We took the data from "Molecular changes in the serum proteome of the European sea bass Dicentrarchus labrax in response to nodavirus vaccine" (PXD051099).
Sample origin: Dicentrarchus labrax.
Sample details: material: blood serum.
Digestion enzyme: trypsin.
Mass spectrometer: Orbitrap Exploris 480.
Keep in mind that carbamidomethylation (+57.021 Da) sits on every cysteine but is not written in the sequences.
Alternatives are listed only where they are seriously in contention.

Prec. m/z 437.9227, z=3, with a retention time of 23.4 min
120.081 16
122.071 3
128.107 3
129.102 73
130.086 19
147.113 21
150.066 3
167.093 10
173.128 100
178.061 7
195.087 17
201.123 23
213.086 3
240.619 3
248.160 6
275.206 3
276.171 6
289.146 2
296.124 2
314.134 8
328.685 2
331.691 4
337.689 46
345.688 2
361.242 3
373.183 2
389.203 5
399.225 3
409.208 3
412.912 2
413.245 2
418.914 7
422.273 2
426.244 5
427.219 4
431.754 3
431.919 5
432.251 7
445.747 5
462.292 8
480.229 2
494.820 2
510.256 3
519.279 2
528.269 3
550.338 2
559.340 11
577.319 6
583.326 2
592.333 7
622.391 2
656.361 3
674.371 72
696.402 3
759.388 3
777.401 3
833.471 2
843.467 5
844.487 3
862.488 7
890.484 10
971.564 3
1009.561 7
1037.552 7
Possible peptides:
* GHERPISLFKK (prob. 99%)
Modified residues: none
Formula: C60H98N18O15
Calculated mass: 1310.7459 Da
Precursor mass error: +0.3 ppm
Bond coverage: 10 of 10
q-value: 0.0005
Peptide ends: one end was not made by the enzyme
Order not shown by the fragments: none
Ions assigned:
ion	m/z
Imm-F	120.081
y1-H2O	129.102
y1-NH3	130.086
y1	147.113
a2	167.093
b2	195.087
b4^2	240.619
y2	275.206
b5^2	289.146
b6^2	345.688
b7^2	389.203
y10^3	418.914
y3	422.273
p-H2O^3	431.919
p-NH3^3	432.251
b8^2	445.747
b4	480.229
y8^2	494.820
b9^2	519.279
y9-H2O^2	550.338
y9^2	559.340
b10^2	583.326
y5	622.391
b7-H2O	759.388
b7	777.401
a8	862.488
b8	890.484
a9	1009.561
b9	1037.552